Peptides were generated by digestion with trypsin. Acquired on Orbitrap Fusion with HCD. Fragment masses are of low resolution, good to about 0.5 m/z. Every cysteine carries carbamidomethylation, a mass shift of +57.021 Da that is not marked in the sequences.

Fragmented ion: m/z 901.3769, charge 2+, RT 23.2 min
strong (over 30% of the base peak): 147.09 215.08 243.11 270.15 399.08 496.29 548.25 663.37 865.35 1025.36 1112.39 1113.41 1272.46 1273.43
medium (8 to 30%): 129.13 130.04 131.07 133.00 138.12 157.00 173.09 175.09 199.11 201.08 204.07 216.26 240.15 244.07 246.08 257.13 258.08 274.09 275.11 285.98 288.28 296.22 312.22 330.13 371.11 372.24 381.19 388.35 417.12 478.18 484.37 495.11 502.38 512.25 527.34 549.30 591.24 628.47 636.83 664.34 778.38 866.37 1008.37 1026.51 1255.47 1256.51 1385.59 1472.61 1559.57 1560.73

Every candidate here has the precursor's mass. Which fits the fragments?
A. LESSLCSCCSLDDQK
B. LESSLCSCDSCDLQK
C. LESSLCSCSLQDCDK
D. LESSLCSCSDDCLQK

The answer is LESSLCSCSDDCLQK, option D. The matched b and y ions number 13 for A, 15 for B, 13 for C and 17 for D.

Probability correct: 99%
Annotated peaks: b(2) = 243.11 | y(9) = 1112.39 | y(10) = 1272.46 | a(2) = 215.08 | b(4)-H2O = 399.08 | y(10) 13C = 1273.43 | y(8) = 1025.36 | y(7) = 865.35 | y(4) = 548.25 | y(9) 13C = 1113.41 | y(5) = 663.37 | y(1) = 147.09 | y(11) = 1385.59 | b(3) = 330.13 | y(2) = 275.11 | y(2)-NH3 = 258.08 | y(8) 13C = 1026.51 | y(6) = 778.38 | y(3) = 388.35 | b(4) = 417.12 | y(13) = 1559.57 | b(3)-H2O = 312.22 | y(10)-NH3 = 1255.47 | y(2)-H2O = 257.13 | y(7) 13C = 866.37 | y(10)²⁺ = 636.83 | b(5)-H2O = 512.25 | y(12) = 1472.61 | y(10)-NH3 13C = 1256.51 | y(13) 13C = 1560.73 | y(8)-NH3 = 1008.37 | y(3)-NH3 = 371.11 | y(5) 13C = 664.34 | y(4) 13C = 549.30